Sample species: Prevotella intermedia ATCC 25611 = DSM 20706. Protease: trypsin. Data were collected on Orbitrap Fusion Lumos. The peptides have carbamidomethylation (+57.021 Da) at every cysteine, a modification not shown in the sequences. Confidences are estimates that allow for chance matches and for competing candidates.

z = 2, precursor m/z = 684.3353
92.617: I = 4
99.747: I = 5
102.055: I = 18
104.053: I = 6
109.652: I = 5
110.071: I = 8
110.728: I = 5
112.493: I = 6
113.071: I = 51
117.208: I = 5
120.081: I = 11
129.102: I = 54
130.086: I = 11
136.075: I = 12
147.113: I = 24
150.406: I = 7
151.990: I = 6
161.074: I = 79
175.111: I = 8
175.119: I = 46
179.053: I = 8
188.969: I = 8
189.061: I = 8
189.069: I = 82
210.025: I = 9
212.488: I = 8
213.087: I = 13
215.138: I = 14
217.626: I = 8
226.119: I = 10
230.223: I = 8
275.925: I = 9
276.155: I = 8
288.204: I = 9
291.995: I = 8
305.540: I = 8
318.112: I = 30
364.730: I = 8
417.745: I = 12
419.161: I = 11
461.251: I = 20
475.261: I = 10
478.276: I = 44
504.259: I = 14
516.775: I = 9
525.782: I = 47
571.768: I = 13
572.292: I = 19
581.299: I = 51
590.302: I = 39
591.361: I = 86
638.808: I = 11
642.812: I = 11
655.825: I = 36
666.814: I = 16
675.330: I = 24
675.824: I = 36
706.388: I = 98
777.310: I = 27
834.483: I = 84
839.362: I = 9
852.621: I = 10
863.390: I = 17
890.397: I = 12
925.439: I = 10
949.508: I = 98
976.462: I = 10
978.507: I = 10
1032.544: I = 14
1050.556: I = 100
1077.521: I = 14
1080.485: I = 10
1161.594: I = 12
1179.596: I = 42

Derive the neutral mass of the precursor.
It is 1366.656 Da, since (m/z − 1.00728) × 2 gives that value.

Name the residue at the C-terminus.
The residue is arginine (R).

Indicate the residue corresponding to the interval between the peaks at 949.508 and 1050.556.
Observed 101.048, residue mass 101.048, matched to threonine (T).

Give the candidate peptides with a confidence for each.
1. GMETDKDIW(kyn)IR | 90%

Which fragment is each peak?
102.06 → E immonium
104.05 → M immonium
161.07 → a2
175.12 → y1
189.07 → b2
288.20 → y2
318.11 → b3
417.75 → y6²⁺
419.16 → b4
461.25 → y3-NH3
475.26 → y7²⁺
478.28 → y3
516.78 → y8-H2O²⁺
525.78 → y8²⁺
581.30 → y9-H2O²⁺
590.30 → y9²⁺
591.36 → y4
655.83 → y10²⁺
675.33 → parent-H2O²⁺
675.82 → parent-NH3²⁺
706.39 → y5
777.31 → b7
834.48 → y6
890.40 → b8
949.51 → y7
1032.54 → y8-H2O
1050.56 → y8
1161.59 → y9-H2O
1179.60 → y9

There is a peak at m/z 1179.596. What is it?
The ion y9 gives the peak at m/z 1179.596; it corresponds to the last 9 residues (ETDKDIWIR), charge 1+.

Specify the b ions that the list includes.
b2, b3, b4, b7 and b8.

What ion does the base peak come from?
Peak m/z 1050.556 -> y8: the last 8 residues (TDKDIWIR), charge 1+.

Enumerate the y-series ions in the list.
y1, y2, y3, y4, y5, y6, y7, y8, y9 and y10.